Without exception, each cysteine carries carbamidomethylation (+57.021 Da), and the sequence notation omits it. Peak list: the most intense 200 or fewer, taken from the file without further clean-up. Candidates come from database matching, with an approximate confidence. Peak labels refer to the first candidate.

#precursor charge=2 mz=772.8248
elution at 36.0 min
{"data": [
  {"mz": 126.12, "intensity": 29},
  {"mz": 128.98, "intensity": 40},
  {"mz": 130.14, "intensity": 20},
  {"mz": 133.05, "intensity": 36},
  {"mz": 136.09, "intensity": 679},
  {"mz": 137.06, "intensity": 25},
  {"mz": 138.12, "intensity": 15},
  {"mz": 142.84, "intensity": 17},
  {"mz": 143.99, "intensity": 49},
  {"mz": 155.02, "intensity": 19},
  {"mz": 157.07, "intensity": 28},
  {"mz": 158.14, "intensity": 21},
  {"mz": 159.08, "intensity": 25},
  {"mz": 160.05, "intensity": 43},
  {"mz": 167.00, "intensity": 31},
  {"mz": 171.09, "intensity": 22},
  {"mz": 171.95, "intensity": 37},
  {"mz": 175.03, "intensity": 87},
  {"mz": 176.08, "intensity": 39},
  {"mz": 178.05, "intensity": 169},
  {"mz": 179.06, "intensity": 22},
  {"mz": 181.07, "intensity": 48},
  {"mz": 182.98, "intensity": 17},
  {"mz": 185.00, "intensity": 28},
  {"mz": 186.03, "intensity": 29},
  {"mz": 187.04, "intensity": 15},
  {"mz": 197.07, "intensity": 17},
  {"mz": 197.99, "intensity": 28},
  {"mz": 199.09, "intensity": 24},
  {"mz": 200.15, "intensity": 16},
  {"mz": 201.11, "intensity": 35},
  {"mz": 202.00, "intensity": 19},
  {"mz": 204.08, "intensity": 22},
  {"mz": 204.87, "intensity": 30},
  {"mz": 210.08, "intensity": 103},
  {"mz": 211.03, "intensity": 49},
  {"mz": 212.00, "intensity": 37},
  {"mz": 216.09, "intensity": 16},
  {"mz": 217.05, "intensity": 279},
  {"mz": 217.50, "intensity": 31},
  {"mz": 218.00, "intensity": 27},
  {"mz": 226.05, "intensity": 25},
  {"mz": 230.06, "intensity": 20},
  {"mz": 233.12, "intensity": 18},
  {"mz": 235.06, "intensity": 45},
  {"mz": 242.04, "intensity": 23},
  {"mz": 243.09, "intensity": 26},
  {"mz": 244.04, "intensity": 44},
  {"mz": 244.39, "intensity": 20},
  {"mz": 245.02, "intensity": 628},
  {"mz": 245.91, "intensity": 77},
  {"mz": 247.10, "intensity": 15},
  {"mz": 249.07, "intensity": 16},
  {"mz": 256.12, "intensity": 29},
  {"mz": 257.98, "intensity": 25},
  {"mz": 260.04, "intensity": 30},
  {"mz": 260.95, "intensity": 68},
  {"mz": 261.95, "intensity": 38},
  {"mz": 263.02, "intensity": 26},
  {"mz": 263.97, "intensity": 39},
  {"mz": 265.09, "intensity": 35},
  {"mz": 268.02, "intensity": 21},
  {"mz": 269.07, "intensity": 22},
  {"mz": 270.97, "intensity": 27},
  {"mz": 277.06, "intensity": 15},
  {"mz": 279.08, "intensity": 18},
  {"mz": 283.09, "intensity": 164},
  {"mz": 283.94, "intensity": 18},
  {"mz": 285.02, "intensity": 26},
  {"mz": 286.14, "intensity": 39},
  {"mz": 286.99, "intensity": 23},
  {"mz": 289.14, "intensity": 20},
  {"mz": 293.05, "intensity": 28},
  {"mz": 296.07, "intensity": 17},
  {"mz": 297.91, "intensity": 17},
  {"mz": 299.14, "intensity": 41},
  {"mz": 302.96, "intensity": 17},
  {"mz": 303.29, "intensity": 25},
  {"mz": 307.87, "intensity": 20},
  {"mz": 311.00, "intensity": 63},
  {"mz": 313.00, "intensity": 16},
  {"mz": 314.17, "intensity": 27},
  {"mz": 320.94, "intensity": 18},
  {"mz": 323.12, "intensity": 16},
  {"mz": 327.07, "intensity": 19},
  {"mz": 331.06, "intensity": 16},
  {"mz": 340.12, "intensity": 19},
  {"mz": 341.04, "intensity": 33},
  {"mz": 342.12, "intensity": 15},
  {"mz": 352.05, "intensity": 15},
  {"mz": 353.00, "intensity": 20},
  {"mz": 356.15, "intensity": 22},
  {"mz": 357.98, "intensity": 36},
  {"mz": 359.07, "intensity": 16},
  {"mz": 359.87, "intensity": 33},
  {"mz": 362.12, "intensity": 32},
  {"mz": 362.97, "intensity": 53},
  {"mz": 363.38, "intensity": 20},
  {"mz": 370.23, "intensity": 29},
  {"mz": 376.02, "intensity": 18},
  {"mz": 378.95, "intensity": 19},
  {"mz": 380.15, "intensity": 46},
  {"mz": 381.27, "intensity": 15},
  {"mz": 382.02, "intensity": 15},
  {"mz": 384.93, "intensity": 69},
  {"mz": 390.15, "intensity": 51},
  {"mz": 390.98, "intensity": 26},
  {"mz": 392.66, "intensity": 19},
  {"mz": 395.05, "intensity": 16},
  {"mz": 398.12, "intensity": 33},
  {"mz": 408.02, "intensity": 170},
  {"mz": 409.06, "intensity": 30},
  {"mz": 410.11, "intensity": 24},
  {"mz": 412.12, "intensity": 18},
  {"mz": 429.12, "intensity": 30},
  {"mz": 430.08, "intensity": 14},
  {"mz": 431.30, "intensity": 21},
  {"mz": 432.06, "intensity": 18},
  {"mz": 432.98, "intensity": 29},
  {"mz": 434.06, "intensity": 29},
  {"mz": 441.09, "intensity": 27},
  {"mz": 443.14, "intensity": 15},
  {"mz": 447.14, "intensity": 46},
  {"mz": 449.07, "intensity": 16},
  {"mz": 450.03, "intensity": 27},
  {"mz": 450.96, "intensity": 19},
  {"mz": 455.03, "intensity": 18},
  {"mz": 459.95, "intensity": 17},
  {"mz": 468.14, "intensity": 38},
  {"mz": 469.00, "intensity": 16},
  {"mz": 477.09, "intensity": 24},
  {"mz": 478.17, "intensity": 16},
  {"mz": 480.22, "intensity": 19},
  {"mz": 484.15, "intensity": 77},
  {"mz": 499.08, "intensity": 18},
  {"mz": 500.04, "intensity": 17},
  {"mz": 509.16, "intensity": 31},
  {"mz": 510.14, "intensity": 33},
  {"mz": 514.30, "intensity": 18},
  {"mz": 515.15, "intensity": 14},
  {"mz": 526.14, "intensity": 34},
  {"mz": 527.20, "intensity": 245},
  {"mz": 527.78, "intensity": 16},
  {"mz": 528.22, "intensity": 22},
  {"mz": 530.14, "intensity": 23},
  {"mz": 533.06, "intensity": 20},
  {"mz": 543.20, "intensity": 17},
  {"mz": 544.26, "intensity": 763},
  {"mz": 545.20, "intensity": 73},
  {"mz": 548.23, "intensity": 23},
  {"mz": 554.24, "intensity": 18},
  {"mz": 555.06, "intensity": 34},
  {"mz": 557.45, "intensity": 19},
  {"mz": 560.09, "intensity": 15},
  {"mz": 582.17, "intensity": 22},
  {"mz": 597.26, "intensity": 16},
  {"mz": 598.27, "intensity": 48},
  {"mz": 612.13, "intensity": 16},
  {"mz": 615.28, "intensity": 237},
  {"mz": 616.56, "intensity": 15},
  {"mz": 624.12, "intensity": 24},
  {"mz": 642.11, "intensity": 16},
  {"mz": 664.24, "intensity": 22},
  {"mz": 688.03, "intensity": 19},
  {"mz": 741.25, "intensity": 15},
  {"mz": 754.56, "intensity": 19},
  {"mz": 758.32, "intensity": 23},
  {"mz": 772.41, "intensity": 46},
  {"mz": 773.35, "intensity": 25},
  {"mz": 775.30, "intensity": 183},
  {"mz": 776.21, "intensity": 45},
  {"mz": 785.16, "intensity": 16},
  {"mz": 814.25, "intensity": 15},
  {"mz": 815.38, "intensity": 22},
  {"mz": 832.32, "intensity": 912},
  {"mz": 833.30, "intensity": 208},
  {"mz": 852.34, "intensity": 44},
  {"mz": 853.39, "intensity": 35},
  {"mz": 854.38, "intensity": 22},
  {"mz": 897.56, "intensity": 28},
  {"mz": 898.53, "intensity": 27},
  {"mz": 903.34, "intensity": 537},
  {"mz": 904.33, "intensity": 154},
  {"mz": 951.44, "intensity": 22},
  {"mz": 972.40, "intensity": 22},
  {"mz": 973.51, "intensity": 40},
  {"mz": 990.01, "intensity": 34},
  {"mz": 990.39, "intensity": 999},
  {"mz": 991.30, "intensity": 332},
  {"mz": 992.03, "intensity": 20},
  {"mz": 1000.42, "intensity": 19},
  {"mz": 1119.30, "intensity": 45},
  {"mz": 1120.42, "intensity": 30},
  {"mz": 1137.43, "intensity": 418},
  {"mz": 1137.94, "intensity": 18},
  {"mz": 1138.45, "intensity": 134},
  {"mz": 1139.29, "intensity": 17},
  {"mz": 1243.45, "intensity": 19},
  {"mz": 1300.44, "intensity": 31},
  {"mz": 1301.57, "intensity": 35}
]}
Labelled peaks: 175.03 [y1], 447.14 [y4], 544.26 [y5], 615.28 [y6], 775.30 [y7], 832.32 [y8], 903.34 [y9], 990.39 [y10], 1137.43 [y11], 1300.44 [y12], 245.02 [b2], 408.02 [b3], 555.06 [b4], 157.07 [y1-H2O], 286.14 [y2-NH3], 598.27 [y6-NH3], 758.32 [y7-NH3], 972.40 [y10-H2O], 624.12 [b5-H2O], 217.05 [a2], 380.15 [a3], 527.20 [a4 or y5-NH3], 136.09 [immonium Y], 409.06 [b3 iso1], 545.20 [y5 iso1], 776.21 [y7 iso1], 833.30 [y8 iso1], 904.33 [y9 iso1], 991.30 [y10 iso1]
Best match: DEYFSAGCAPGSQR (confident)
PTMs: only the fixed ones; Elemental formula: C64H93N19O24S; Precursor mass error: -0.7 ppm; Matched intensity: 60%; Cleavages seen: 10 of 13; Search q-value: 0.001; Neutral mass: 1543.635 Da; Order not shown by the fragments: D1-E2, G11-Q13

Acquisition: Proteolysis was carried out with trypsin. Fragmentation was carried out by HCD. Low-resolution MS/MS; allow 0.5 m/z on fragment masses.